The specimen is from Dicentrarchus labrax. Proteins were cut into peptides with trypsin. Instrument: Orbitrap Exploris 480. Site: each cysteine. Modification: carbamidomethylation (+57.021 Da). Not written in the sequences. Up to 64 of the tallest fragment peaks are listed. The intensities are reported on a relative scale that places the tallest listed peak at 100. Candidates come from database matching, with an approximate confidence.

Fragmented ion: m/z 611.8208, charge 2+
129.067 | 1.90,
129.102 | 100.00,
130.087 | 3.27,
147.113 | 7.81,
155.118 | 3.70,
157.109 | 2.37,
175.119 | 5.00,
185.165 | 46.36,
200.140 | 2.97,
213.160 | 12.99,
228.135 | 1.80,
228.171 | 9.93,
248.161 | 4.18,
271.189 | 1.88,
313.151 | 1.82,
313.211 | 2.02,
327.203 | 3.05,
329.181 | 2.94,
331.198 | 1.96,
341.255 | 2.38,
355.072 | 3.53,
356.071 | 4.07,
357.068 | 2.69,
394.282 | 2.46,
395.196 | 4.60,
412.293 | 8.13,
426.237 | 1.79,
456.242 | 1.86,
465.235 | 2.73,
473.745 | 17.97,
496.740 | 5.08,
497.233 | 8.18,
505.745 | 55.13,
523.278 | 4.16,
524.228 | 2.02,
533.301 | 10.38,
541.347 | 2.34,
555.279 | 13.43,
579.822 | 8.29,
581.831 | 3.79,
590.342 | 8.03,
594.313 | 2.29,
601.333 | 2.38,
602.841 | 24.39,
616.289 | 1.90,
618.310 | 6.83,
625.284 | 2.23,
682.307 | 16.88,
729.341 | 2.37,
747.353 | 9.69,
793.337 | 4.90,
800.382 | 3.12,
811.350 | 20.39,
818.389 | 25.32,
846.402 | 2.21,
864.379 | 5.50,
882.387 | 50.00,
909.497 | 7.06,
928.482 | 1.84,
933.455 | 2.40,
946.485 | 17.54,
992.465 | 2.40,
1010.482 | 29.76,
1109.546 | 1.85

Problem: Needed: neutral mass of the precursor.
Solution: 1221.627 Da. Working: subtract the proton mass 1.00728 from the m/z, then multiply by 2.

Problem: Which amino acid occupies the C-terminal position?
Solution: Lysine (K)

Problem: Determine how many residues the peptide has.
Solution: Peptide length = 11 residues.

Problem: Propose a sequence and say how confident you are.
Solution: IVKAEGTEM(ox)TK
Chance of being right: 99%
Not ruled out: -

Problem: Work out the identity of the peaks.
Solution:
y1-H2O: 129.102
y1-NH3: 130.087
y1: 147.113
a2: 185.165
internal KA: 200.140
b2: 213.160
internal VK: 228.171
y2: 248.161
internal KAE: 329.181
y3-CH4SO: 331.198
b3: 341.255
b4-H2O: 394.282
y3: 395.196
b4: 412.293
y9-CH4SO++: 473.745
y9-H2O++: 496.740
y9-NH3++: 497.233
y9++: 505.745
y10-CH4SO++: 523.278
y10++: 555.279
parent-CH4SO++: 579.822
y6-CH4SO: 618.310
y5: 625.284
y6: 682.307
y7-CH4SO: 747.353
y7-H2O: 793.337
y7: 811.350
y8-CH4SO: 818.389
y8-H2O: 864.379
y8: 882.387
y9-CH4SO: 946.485
y9-H2O: 992.465
y9: 1010.482
y10: 1109.546

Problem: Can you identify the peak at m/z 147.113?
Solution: The ion y1 accounts for m/z 147.113: the last residue (K), charge 1+.

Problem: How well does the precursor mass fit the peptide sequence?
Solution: The computed m/z is 611.8210; the error is therefore -0.4 ppm.

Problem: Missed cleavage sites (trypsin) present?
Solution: 1 found, after K3.

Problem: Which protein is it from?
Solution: Alpha-2-macroglobulin (LOC127362163, A0A8P4KEH9), residues 922 to 932; number of other genes with the same peptide: 12.